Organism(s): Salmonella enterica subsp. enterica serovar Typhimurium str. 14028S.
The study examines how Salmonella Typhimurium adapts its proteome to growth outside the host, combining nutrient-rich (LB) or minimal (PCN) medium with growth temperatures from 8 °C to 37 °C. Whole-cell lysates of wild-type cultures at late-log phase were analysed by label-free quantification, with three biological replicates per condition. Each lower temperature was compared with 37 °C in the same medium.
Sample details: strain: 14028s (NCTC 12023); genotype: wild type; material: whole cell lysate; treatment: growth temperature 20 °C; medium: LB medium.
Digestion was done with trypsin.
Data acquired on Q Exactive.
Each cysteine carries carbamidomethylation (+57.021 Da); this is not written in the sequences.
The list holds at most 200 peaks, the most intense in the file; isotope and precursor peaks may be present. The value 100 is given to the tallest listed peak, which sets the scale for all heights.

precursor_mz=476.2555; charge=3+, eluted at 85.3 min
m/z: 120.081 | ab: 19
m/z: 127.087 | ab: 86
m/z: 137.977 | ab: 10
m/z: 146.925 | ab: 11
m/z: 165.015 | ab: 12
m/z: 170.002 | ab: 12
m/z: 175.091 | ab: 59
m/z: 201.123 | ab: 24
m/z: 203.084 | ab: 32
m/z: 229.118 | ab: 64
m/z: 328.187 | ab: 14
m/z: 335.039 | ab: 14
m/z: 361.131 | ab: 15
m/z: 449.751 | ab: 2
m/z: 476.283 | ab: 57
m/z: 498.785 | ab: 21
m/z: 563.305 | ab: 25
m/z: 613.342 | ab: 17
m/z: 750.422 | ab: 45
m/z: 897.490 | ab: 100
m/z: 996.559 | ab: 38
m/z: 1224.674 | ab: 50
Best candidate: AMVEVFLNRGYK (strong, 90%)
Elemental formula: C65H103N17O17S
Calculated mass: 1425.7439 Da
Mass error: +0.6 ppm
Bond coverage: 5 of 11
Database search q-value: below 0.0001
Measured neutral mass: 1425.745 Da
What each peak is: 120.081 imm(F), 175.091 a2, 201.123 internal VE-CO, 203.084 b2, 229.118 internal VE, 328.187 internal VEV, 498.785 y8 2+, 563.305 y9 2+, 750.422 y6, 897.490 y7, 996.559 y8, 1224.674 y10